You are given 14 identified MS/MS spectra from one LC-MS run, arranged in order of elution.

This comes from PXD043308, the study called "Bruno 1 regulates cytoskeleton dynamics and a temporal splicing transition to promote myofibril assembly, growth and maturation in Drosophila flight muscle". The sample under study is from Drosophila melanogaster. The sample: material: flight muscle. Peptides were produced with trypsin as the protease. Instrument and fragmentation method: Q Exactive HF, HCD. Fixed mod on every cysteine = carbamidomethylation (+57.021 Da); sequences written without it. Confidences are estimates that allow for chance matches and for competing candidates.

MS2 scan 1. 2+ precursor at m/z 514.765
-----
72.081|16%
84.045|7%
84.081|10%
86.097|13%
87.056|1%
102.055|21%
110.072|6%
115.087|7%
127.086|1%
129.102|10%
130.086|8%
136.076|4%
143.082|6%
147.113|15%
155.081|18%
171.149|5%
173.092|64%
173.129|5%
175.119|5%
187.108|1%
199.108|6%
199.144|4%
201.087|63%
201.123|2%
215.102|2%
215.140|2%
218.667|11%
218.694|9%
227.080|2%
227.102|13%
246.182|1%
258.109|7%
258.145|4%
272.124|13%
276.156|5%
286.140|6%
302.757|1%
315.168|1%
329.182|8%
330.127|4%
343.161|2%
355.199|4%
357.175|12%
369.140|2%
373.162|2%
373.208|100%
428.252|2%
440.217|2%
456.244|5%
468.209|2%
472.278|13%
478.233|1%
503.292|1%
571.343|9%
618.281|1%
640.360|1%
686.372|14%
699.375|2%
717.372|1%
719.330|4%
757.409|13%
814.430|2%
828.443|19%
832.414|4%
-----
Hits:
1) AEAADVVPEK | very high
PTMs: none; Chemical formula: C44H73N11O17; Calculated mass: 1027.5186 Da; Bond coverage: 8 of 9; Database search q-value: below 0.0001
Annotation:
72.081 imm(V)
84.045 imm(E-H2O)
84.081 imm(K-NH3)
102.055 imm(E)
115.087 int. AA-CO
129.102 y1-H2O
130.086 y1-NH3
143.082 int. AA
147.113 y1
171.149 int. VV-CO
173.092 a2
187.108 int. DV-CO
199.108 int. PE-CO
199.144 int. VV
201.087 b2
215.102 int. DV
227.102 int. PE
258.109 int. AAD
258.145 y2-H2O
272.124 b3
276.156 y2
286.140 int. ADV
315.168 a4
343.161 b4
355.199 y3-H2O
357.175 int. AADV
373.208 y3
472.278 y4
571.343 y5
686.372 y6
757.409 y7
828.443 y8

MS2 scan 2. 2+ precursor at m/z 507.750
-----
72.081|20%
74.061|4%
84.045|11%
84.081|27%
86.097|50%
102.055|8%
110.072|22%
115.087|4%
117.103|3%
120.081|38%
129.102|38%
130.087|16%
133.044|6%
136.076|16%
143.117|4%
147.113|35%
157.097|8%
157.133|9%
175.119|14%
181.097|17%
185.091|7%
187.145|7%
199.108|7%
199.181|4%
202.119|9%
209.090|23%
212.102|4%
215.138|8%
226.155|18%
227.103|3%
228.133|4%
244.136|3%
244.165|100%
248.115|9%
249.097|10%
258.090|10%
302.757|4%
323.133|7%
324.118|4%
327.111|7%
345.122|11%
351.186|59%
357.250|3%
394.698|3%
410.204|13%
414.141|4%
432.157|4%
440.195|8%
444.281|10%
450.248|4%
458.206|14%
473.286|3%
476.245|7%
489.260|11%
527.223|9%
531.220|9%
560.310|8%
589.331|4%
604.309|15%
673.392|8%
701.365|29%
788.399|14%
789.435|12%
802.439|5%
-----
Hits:
1) EPSPCSIPK | very high
PTMs: only the fixed ones; Chemical formula: C43H71N11O15S; Calculated mass: 1013.4852 Da; Bond coverage: 7 of 8; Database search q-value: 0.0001
Annotation:
84.045 imm(E-H2O)
84.081 imm(K-NH3)
86.097 imm(L/I)
102.055 a1
129.102 y1-H2O
130.087 y1-NH3
133.044 imm(C(cam))
147.113 y1
157.097 int. PS-CO
185.091 int. PS
199.108 a2
209.090 b2-H2O
226.155 y2-H2O
227.103 b2
244.165 y2
258.090 int. PC
327.111 int. SPC-H2O
345.122 int. SPC
351.186 y6^2+
357.250 y3
394.698 y7^2+
432.157 int. SPCS
444.281 y4
458.206 int. PCSI
604.309 y5
701.365 y6
788.399 y7

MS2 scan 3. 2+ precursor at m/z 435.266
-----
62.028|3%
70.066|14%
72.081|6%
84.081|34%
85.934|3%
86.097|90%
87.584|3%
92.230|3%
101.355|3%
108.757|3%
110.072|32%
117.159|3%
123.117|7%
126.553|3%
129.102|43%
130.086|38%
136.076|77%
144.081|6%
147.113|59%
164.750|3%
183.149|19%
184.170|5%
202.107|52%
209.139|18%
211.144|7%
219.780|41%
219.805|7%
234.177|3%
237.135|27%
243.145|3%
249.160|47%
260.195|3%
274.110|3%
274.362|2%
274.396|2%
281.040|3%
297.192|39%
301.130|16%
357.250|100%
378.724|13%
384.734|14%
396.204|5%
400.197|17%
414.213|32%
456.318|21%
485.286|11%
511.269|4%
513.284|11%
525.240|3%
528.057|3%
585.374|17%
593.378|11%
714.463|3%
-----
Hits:
1) LYHVPIK | very high
PTMs: none; Chemical formula: C43H68N10O9; Calculated mass: 868.5171 Da; Bond coverage: 6 of 6; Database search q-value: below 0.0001
Annotation:
70.066 imm(P)
72.081 imm(V)
84.081 imm(K-NH3)
86.097 imm(L/I)
110.072 imm(H)
129.102 y1-H2O
130.086 y1-NH3
136.076 imm(Y)
147.113 y1
183.149 int. PI-CO
209.139 int. HV-CO
211.144 int. PI
237.135 int. HV
249.160 a2
260.195 y2
297.192 y5^2+
301.130 int. YH
357.250 y3
378.724 y6^2+
396.204 b3-H2O
400.197 int. YHV
414.213 b3
456.318 y4
485.286 a4
513.284 b4
593.378 y5

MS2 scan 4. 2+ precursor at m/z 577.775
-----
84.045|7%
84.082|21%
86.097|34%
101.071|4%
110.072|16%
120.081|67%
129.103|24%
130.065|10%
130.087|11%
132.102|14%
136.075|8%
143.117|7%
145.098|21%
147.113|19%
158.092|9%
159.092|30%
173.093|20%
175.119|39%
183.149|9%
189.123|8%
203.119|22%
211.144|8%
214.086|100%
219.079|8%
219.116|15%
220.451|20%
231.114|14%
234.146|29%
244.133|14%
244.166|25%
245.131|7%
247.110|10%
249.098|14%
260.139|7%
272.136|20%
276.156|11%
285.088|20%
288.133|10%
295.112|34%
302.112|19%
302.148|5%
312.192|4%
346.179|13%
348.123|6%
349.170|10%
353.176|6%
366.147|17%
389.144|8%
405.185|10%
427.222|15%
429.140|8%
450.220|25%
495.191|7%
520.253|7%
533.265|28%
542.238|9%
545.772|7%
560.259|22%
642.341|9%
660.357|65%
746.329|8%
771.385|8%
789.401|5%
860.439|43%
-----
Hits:
1) FM(ox)AEPITDSK | very high
PTMs: oxidation on M2; Chemical formula: C50H79N11O18S; Calculated mass: 1153.5325 Da; Bond coverage: 7 of 9; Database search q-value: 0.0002
Annotation:
84.045 imm(E-H2O)
84.082 imm(K-NH3)
86.097 imm(L/I)
120.081 imm(F)
129.103 y1-H2O
130.087 y1-NH3
147.113 y1
231.114 b2-CH4SO
234.146 y2
295.112 b2
302.148 b3-CH4SO
312.192 int. PIT
348.123 int. M(ox)AE
349.170 y3
366.147 b3
427.222 int. PITD
450.220 y4
495.191 b4
545.772 precursor-CH4SO^2+
642.341 y6-H2O
660.357 y6
771.385 y7-H2O
789.401 y7
860.439 y8

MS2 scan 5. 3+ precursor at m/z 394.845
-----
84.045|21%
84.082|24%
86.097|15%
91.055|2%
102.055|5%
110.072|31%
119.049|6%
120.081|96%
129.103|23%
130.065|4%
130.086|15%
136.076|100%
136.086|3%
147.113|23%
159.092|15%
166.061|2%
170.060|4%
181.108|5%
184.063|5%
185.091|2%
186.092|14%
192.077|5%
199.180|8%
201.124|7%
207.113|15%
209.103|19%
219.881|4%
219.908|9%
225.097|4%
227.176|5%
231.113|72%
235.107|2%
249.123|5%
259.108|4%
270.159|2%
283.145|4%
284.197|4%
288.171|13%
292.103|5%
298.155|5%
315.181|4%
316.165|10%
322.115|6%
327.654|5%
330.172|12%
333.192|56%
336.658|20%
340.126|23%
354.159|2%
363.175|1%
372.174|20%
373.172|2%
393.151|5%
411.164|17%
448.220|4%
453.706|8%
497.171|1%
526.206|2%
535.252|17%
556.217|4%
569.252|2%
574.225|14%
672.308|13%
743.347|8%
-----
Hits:
1) EFYAHSDWK | very high
PTMs: none; Chemical formula: C56H71N13O16; Calculated mass: 1181.5142 Da; Bond coverage: 7 of 8; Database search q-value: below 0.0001
Annotation:
84.045 imm(E-H2O)
84.082 imm(K-NH3)
102.055 a1
110.072 imm(H)
120.081 imm(F)
129.103 y1-H2O
130.086 y1-NH3
136.076 imm(Y)
147.113 y1
159.092 imm(W)
181.108 int. AH-CO
207.113 int. YA-CO
209.103 int. AH
225.097 int. HS
235.107 int. YA
249.123 a2
259.108 b2-H2O
315.181 y2-H2O
316.165 y2-NH3
322.115 int. HSD-H2O
327.654 y5-H2O^2+
333.192 y2
336.658 y5^2+
340.126 int. HSD
363.175 y6-H2O^2+
372.174 y6^2+
411.164 int. AHSD
448.220 y3
453.706 y7^2+
526.206 int. HSDW
535.252 y4
672.308 y5
743.347 y6

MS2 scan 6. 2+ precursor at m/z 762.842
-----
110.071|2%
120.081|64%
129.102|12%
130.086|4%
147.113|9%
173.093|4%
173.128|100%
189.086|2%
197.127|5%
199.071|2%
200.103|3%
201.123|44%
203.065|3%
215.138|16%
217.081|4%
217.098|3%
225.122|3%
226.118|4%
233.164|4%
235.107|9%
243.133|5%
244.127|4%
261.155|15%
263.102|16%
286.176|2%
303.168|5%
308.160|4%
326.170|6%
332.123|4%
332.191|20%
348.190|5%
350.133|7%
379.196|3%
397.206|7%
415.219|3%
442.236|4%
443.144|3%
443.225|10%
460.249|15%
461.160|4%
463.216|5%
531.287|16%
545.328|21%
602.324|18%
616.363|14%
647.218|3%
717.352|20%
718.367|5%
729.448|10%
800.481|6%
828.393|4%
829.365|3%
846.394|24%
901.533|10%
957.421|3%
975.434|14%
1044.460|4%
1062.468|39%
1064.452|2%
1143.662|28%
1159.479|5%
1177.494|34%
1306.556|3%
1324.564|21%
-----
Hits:
1) SLFDSEEDAAQANK | very high
PTMs: none; Chemical formula: C63H97N17O27; Calculated mass: 1523.6740 Da; Bond coverage: 12 of 13; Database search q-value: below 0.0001
Annotation:
120.081 imm(F)
129.102 y1-H2O
130.086 y1-NH3
147.113 y1
173.128 a2
189.086 int. SE-CO
199.071 int. SE-H2O
200.103 int. AQ
201.123 b2
203.065 int. DS
217.081 int. SE
235.107 int. FD-CO
244.127 y2-NH3
261.155 y2
263.102 int. FD
332.123 int. FDS-H2O
332.191 y3
348.190 b3
350.133 int. FDS
443.225 y4-NH3
460.249 y4
463.216 b4
531.287 y5
602.324 y6
717.352 y7
829.365 y8-NH3
846.394 y8
957.421 y9-H2O
975.434 y9
1044.460 y10-H2O
1062.468 y10
1159.479 y11-H2O
1177.494 y11
1306.556 y12-H2O
1324.564 y12

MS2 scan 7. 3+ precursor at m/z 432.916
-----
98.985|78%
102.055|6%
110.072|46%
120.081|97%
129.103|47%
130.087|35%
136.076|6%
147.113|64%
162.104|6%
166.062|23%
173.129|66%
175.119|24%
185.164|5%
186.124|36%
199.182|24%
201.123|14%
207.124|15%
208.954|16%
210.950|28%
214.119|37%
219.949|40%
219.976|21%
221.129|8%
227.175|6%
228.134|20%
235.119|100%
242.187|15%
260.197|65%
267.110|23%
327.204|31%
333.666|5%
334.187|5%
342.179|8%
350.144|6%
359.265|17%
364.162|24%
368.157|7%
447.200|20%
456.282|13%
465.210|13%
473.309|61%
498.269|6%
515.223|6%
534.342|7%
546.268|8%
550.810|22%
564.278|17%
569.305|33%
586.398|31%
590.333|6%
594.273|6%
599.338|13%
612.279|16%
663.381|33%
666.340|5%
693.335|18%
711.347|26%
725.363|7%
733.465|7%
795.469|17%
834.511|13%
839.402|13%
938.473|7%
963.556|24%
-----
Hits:
1) VPHETFINVLK | very high
PTMs: none; Chemical formula: C61H97N15O16; Calculated mass: 1295.7238 Da; Bond coverage: 10 of 10; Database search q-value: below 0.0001
Annotation:
102.055 imm(E)
110.072 imm(H)
120.081 imm(F)
129.103 y1-H2O
130.087 y1-NH3
147.113 y1
242.187 y2-H2O
260.197 y2
327.204 int. INV
334.187 b3
350.144 int. HET-H2O
359.265 y3
364.162 int. PHE
368.157 int. HET
456.282 y4-NH3
465.210 int. PHET
473.309 y4
515.223 int. HETF
546.268 b5-H2O
550.810 y9^2+
564.278 b5
586.398 y5
590.333 y10-H2O^2+
599.338 y10^2+
612.279 int. PHETF
693.335 b6-H2O
711.347 b6
725.363 int. PHETFI
733.465 y6
834.511 y7
938.473 b8
963.556 y8

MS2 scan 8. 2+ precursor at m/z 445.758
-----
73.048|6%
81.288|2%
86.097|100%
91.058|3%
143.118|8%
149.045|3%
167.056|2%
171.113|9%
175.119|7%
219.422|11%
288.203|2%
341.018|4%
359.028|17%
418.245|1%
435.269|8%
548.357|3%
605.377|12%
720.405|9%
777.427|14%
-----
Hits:
1) LGDGLFLR | very high
PTMs: none; Chemical formula: C41H67N11O11; Calculated mass: 889.5022 Da; Bond coverage: 7 of 7; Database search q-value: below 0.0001
Annotation:
86.097 imm(L/I)
143.118 a2
171.113 b2
175.119 y1
288.203 y2
418.245 y3-NH3
435.269 y3
548.357 y4
605.377 y5
720.405 y6
777.427 y7

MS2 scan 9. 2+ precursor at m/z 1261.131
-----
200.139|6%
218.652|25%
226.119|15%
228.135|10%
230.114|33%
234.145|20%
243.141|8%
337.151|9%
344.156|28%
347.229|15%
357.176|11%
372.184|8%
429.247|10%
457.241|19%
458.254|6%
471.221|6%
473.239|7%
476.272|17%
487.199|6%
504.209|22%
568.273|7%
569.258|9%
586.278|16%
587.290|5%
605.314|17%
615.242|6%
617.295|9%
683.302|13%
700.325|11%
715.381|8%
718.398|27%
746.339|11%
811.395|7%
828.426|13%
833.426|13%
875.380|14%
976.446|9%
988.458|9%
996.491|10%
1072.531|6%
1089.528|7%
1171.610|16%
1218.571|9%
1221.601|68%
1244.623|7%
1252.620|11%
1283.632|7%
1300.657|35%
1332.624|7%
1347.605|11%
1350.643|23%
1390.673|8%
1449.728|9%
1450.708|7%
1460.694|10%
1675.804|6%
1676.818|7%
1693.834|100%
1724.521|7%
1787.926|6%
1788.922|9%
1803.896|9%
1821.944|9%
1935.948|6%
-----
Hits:
1) TQNLENKPFVEPQYDIEEISK | very high
PTMs: none; Chemical formula: C112H173N27O39; Calculated mass: 2520.2384 Da; Bond coverage: 15 of 20; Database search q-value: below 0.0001
Annotation:
200.139 int. NL-CO
226.119 int. PQ
228.135 int. NL
230.114 b2
234.145 y2
344.156 b3
347.229 y3
357.176 int. NLE
429.247 a4
457.241 b4
471.221 int. NLEN
473.239 int. PFVE
476.272 y4
504.209 int. PQYD
568.273 b5-H2O
569.258 b5-NH3
586.278 b5
605.314 y5
617.295 int. PQYDI
683.302 b6-NH3
700.325 b6
718.398 y6
746.339 int. PQYDIE
811.395 b7-NH3
828.426 b7
833.426 y7
996.491 y8
1171.610 b10
1221.601 y10
1252.620 precursor-NH3^2+
1283.632 b11-NH3
1300.657 b11
1332.624 y11-H2O
1350.643 y11
1676.818 y14-NH3
1693.834 y14
1821.944 y15

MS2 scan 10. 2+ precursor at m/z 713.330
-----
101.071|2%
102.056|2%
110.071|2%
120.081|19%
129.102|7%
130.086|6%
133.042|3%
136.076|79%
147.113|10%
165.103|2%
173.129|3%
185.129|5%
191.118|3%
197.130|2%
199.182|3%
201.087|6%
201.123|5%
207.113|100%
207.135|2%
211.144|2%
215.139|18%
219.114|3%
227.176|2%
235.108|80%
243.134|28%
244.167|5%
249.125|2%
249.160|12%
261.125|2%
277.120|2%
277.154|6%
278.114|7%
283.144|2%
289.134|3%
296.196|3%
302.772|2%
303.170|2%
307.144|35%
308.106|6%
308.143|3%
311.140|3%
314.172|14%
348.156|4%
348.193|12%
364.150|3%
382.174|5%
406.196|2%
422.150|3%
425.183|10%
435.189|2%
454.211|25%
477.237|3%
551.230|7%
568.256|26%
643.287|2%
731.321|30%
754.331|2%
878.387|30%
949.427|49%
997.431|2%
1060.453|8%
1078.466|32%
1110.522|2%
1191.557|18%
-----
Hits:
1) AYLEAFYNFCK | very high
PTMs: only the fixed ones; Chemical formula: C68H92N14O18S; Calculated mass: 1424.6435 Da; Bond coverage: 9 of 10; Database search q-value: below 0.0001
Annotation:
102.056 imm(E)
120.081 imm(F)
129.102 y1-H2O
130.086 y1-NH3
133.042 imm(C(cam))
136.076 imm(Y)
147.113 y1
191.118 int. AF-CO
201.087 int. EA
207.113 a2
215.139 int. LE-CO
219.114 int. AF
235.108 b2
243.134 int. LE
249.160 int. YL-CO
277.154 int. YL
278.114 int. YN
283.144 int. FY-CO
289.134 y2-H2O
307.144 y2
308.106 int. FC
311.140 int. FY
314.172 int. LEA
348.156 int. EAF
348.193 b3
382.174 int. AFY
406.196 int. YLE
422.150 int. NFC
425.183 int. FYN
454.211 y3
477.237 b4
551.230 y4-NH3
568.256 y4
731.321 y5
878.387 y6
949.427 y7
1060.453 y8-H2O
1078.466 y8
1191.557 y9

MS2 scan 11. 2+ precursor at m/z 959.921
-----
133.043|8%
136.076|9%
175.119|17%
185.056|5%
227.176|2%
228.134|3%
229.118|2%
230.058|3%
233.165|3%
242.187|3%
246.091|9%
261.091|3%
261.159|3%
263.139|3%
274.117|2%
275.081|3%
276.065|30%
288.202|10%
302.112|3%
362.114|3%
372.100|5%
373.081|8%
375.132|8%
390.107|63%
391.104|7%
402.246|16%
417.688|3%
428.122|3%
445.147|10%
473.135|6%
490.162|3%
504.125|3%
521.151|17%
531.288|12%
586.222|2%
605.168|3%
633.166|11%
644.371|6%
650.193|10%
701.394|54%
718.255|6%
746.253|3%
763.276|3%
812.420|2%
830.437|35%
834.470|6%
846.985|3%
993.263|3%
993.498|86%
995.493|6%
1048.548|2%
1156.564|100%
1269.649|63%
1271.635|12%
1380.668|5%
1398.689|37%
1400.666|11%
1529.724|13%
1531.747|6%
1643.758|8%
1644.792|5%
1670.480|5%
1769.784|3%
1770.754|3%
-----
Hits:
1) CDNMELYYEGLENLR | very high
PTMs: only the fixed ones; Chemical formula: C81H123N21O29S2; Calculated mass: 1917.8237 Da; Bond coverage: 13 of 14; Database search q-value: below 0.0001
Annotation:
133.043 a1
136.076 imm(Y)
175.119 y1
228.134 int. NL
246.091 int. NM
261.091 int. ME
276.065 b2
288.202 y2
362.114 a3
372.100 b3-H2O
373.081 b3-NH3
375.132 int. NME
390.107 b3
402.246 y3
490.162 int. DNME
504.125 b4-NH3
521.151 b4
531.288 y4
633.166 b5-NH3
644.371 y5
650.193 b5
701.394 y6
746.253 b6-NH3
763.276 b6
812.420 y7-H2O
830.437 y7
993.498 y8
1156.564 y9
1269.649 y10
1380.668 y11-H2O
1398.689 y11
1529.724 y12
1643.758 y13

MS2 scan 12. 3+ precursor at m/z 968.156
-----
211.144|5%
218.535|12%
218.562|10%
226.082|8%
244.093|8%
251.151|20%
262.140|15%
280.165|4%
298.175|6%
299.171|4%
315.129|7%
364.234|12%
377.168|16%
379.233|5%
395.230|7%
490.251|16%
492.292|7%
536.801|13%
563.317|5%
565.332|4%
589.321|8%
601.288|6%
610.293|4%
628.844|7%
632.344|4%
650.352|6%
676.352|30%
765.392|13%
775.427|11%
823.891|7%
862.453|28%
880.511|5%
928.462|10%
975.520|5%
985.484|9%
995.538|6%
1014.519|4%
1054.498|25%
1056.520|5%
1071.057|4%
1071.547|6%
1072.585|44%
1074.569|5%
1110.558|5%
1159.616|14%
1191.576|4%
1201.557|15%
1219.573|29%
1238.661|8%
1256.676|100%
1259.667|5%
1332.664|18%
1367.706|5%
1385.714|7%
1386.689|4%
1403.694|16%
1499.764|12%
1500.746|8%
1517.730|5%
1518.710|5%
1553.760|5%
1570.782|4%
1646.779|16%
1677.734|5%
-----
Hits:
1) LHLQGTDYGSFLANEPSPLSVSVIDDK | very high
PTMs: none; Chemical formula: C129H200N32O44; Calculated mass: 2901.4396 Da; Bond coverage: 22 of 26; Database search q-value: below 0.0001
Annotation:
211.144 int. PL
226.082 int. NE-H2O
244.093 int. NE
251.151 b2
262.140 y2
280.165 int. SPL-H2O
298.175 int. SPL
299.171 int. LQG
315.129 int. ANE
364.234 b3
377.168 y3
395.230 int. PSPL
490.251 y4
492.292 b4
536.801 y10^2+
589.321 y5
601.288 b11-H2O^2+
610.293 b11^2+
628.844 y12^2+
632.344 b6-H2O
650.352 b6
676.352 y6
765.392 b7
775.427 y7
823.891 b15^2+
862.453 y8
928.462 b8
975.520 y9
985.484 b9
1054.498 b10-H2O
1072.585 y10
1159.616 y11
1191.576 a11
1201.557 b11-H2O
1219.573 b11
1238.661 y12-H2O
1256.676 y12
1332.664 b12
1367.706 y13-H2O
1385.714 y13
1386.689 b13-NH3
1403.694 b13
1499.764 y14
1517.730 b14
1553.760 y15-NH3
1570.782 y15
1646.779 b15

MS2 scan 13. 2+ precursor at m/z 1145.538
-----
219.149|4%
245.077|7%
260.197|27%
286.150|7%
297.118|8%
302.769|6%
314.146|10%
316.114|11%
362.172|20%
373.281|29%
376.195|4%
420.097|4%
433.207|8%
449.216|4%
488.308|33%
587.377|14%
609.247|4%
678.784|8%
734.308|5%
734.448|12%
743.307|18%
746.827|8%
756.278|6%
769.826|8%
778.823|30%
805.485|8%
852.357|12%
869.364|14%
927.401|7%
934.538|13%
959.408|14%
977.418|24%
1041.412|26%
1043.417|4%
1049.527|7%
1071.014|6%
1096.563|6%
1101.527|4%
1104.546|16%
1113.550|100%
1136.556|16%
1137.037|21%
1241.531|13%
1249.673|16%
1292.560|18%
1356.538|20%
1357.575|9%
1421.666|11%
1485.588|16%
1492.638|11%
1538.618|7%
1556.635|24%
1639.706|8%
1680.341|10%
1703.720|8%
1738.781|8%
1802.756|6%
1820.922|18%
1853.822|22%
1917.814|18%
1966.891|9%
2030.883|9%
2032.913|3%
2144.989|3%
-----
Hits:
1) ERYCM(ox)IGDSLDEAFVDLIK | very high
PTMs: oxidation on M5; Chemical formula: C99H156N24O34S2; Calculated mass: 2289.0657 Da; Bond coverage: 14 of 18; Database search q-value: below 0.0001
Annotation:
245.077 int. DE
260.197 y2
286.150 b2
316.114 int. DEA
362.172 int. FVD
373.281 y3
433.207 int. AFVD
449.216 b3
488.308 y4
587.377 y5
609.247 b4
678.784 b11^2+
734.308 b12-H2O^2+
734.448 y6
743.307 b12^2+
756.278 b5
769.826 b13-H2O^2+
778.823 b13^2+
805.485 y7
852.357 b14^2+
869.364 b6
934.538 y8
959.408 b16^2+
977.418 b8-CH4SO
1041.412 b8
1137.037 precursor-NH3^2+
1241.531 b10
1249.673 y11
1292.560 b11-CH4SO
1356.538 b11
1485.588 b12
1492.638 b13-CH4SO
1538.618 b13-H2O
1556.635 b13
1639.706 b14-CH4SO
1703.720 b14
1738.781 b15-CH4SO
1802.756 b15
1917.814 b16
1966.891 b17-CH4SO
2030.883 b17

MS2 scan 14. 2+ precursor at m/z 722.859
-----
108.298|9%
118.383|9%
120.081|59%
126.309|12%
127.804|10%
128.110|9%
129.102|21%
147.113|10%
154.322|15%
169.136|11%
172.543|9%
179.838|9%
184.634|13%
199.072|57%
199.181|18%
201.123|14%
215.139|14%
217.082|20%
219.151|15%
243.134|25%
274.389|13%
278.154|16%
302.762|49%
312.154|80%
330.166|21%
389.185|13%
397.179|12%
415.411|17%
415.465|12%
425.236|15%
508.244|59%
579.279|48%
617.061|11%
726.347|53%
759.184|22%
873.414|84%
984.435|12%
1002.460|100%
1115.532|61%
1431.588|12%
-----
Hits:
1) ESLLEFFATEMK | very high
PTMs: none; Chemical formula: C66H101N13O21S; Calculated mass: 1443.6956 Da; Bond coverage: 9 of 11; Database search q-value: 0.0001
Annotation:
120.081 imm(F)
129.102 y1-H2O
147.113 y1
199.072 b2-H2O
201.123 int. SL
215.139 int. LE-CO
217.082 b2
243.134 int. LE
278.154 y2
312.154 b3-H2O
330.166 b3
389.185 y3-H2O
425.236 b4-H2O
508.244 y4
579.279 y5
726.347 y6
873.414 y7
1002.460 y8